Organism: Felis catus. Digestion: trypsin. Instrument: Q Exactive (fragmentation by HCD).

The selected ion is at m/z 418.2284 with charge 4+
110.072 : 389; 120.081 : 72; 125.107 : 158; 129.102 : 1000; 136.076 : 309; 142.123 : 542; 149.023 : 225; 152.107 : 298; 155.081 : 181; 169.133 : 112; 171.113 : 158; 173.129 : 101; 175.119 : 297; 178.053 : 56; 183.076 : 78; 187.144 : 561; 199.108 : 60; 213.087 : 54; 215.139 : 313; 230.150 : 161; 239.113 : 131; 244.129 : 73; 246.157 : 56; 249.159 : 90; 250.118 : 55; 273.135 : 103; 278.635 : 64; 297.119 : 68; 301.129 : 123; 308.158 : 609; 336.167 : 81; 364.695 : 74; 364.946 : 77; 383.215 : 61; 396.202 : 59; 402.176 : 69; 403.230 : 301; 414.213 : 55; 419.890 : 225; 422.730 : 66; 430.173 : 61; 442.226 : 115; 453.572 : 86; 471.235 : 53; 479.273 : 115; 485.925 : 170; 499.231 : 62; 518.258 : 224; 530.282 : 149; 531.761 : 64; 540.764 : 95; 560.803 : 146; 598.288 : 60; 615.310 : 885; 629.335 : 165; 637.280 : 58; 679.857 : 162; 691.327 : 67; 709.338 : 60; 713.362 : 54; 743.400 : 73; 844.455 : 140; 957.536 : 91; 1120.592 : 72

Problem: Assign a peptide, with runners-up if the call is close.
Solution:
1. LTPTHYLTKPDVER (almost certain, 99%)

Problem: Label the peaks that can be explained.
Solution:
615.310,y5
308.158,y5++
187.144,a2
110.072,immonium H
215.139,b2
136.076,immonium Y
403.230,y3
175.119,y1
419.890,y10+++
518.258,y4
485.925,y12+++
629.335,y10++
679.857,y11++
230.150,int. TK
171.113,int. TP-CO
560.803,y9++
844.455,y7
239.113,int. TH
301.129,int. HY
479.273,y8++
442.226,int. TKPD
273.135,int. HY-CO
957.536,y8
453.572,y11+++
336.167,int. PTH
364.946,y12++++ iso1
364.695,y12++++
743.400,y6
1120.592,y9
402.176,int. THY
422.730,y7++
499.231,int. PTHY
598.288,y5-NH3
199.108,int. TP
414.213,y7-NH3++
213.087,int. PD
713.362,b6